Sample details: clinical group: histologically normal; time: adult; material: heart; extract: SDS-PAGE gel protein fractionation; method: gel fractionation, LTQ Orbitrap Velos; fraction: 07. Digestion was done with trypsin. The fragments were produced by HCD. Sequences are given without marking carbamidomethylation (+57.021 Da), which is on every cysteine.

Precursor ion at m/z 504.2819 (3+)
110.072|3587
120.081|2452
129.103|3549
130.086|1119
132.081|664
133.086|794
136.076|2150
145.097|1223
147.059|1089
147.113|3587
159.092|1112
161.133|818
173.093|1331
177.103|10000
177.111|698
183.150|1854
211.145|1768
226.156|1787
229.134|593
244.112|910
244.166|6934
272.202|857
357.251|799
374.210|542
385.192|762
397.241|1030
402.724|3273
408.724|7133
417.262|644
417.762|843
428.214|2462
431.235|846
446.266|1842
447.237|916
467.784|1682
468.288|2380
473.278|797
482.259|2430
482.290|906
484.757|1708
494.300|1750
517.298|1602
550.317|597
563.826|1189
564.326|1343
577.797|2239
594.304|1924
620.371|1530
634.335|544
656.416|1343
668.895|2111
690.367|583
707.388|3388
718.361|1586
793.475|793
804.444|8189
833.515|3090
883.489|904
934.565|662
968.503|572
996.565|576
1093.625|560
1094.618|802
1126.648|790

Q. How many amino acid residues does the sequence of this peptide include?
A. Peptide length = 12 residues.

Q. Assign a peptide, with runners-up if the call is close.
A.
1) (carb)-MPLYGLHLWLPK [0.99]

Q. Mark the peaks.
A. y1 (147.113) | y2 (244.166) | y3 (357.251) | y5 (656.416) | y6 (793.475) | y6(2+) (397.241) | y8(2+) (482.290) | y9 (1126.648) | y9(2+) (563.826) | y10(2+) (620.371) | y11(2+) (668.895) | y11(3+) (446.266) | b3 (385.192) | b6 (718.361) | b7(2+) (428.214) | b8 (968.503) | b8(2+) (484.757) | b9(2+) (577.797) | b10(2+) (634.335) | y1-H2O (129.103) | y1-NH3 (130.086) | y2-H2O (226.156) | a1 (147.059) | a2 (244.112) | a6 (690.367) | PLY internal (374.210) | LHLW internal (550.317) | immonium H (110.072) | immonium Y (136.076) | immonium W (159.092) | y9(2+) iso1 (564.326)